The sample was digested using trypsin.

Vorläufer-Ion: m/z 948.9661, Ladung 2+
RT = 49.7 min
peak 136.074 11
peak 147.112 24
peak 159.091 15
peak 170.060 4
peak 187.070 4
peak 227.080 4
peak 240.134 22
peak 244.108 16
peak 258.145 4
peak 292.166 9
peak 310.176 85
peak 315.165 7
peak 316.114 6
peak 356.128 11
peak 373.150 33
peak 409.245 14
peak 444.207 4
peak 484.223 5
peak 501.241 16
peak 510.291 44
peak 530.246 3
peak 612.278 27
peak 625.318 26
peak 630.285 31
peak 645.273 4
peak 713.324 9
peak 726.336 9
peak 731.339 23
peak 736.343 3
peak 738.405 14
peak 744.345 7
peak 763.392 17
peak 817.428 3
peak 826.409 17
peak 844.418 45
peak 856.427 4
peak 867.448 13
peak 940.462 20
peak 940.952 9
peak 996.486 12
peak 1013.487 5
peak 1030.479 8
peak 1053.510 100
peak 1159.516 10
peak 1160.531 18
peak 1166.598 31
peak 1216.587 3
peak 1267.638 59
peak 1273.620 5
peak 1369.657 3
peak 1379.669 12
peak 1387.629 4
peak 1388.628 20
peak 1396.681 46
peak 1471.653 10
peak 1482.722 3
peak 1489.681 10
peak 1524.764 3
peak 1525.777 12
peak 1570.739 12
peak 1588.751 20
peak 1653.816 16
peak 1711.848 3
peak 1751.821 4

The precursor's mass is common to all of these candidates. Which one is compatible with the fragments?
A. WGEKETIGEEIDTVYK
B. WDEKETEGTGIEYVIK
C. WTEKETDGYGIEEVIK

A

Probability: 0.99
Peak assignments: 136.074 [imm(Y)]; 147.112 [y1]; 159.091 [imm(W)]; 187.070 [int(GE)]; 240.134 [int(EK-H2O)]; 244.108 [b2]; 258.145 [int(EK)]; 292.166 [y2-H2O]; 310.176 [y2]; 315.165 [int(GEK)]; 316.114 [int(GEE)]; 373.150 [b3]; 409.245 [y3]; 444.207 [int(GEKE)]; 484.223 [b4-NH3]; 501.241 [b4]; 510.291 [y4]; 612.278 [b5-H2O]; 625.318 [y5]; 630.285 [b5]; 713.324 [b6-H2O]; 731.339 [b6]; 738.405 [y6]; 826.409 [b7-H2O]; 844.418 [b7]; 867.448 [y7]; 940.462 [p-NH3^2+]; 996.486 [y8]; 1030.479 [b9]; 1053.510 [y9]; 1159.516 [b10]; 1166.598 [y10]; 1267.638 [y11]; 1379.669 [y12-NH3]; 1387.629 [b12]; 1396.681 [y12]; 1471.653 [b13-NH3]; 1524.764 [y13]; 1570.739 [b14-NH3]; 1653.816 [y14]